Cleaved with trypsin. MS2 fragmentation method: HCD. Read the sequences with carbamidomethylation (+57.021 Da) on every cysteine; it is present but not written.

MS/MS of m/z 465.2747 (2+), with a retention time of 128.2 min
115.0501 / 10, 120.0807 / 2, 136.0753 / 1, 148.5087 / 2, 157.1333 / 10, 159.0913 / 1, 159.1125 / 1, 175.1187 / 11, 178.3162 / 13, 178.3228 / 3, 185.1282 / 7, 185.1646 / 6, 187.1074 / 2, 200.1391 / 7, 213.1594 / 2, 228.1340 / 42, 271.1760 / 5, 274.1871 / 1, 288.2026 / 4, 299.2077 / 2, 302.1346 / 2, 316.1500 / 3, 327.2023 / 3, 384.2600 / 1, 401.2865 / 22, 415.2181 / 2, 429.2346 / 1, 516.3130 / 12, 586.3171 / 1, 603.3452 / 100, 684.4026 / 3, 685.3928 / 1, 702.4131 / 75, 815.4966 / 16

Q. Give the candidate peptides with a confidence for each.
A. [Carbamyl]-ALVSDILR
Probability: 85%
Other contenders: none in contention

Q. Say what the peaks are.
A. 603.35 (y5); 702.41 (y6); 228.13 (b2); 401.29 (y3); 815.50 (y7); 516.31 (y4); 175.12 (y1); 115.05 (b1); 200.14 (a2); 185.16 (internal-LV-CO); 271.18 (y2-NH3); 288.20 (y2); 327.20 (b3); 316.15 (internal-SDI); 684.40 (y6-H2O); 213.16 (internal-LV); 187.11 (internal-VS); 299.21 (a3); 302.13 (internal-VSD); 415.22 (internal-LVSD); 685.39 (y6-NH3); 384.26 (y3-NH3); 429.23 (internal-SDIL); 159.11 (internal-VS-CO); 586.32 (y5-NH3)

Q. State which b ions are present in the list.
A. b1, b2 and b3.